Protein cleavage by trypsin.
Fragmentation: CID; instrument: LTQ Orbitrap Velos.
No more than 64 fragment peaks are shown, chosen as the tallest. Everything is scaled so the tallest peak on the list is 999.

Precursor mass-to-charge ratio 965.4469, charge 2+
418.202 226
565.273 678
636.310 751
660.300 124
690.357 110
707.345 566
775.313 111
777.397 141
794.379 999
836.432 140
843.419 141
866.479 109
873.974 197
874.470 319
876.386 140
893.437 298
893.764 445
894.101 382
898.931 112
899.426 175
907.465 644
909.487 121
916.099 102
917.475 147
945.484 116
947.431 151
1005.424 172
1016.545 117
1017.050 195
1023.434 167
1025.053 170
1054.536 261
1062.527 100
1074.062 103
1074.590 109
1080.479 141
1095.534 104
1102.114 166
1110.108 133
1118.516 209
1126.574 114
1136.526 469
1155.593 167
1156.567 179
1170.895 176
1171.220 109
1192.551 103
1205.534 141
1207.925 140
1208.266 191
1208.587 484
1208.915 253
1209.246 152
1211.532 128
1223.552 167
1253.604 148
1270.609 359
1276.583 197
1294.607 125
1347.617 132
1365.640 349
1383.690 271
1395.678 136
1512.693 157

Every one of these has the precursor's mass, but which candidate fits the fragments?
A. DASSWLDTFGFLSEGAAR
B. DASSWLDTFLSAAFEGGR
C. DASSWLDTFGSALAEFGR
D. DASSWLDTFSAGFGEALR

(B)
In terms of matched b and y ions, the counts are 10 for A, 19 for B, 10 for C and 9 for D.

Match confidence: 0.99
Fragment ions:
m/z 794.379: y8
m/z 636.310: y6
m/z 565.273: y5
m/z 907.465: y9
m/z 707.345: y7
m/z 1136.526: b10
m/z 1270.609: y12
m/z 1365.640: b13
m/z 1383.690: y13
m/z 1054.536: y10
m/z 418.202: y4
m/z 1118.516: b10-H2O
m/z 1276.583: b12-H2O
m/z 899.426: y17-NH3^2
m/z 1005.424: b9-H2O
m/z 1023.434: b9
m/z 1223.552: b11
m/z 1155.593: y11
m/z 1512.693: b14
m/z 1253.604: y12-NH3
m/z 1205.534: b11-H2O
m/z 876.386: b8
m/z 1347.617: b13-H2O
m/z 1294.607: b12
m/z 660.300: b6
m/z 898.931: y17-H2O^2
m/z 775.313: b7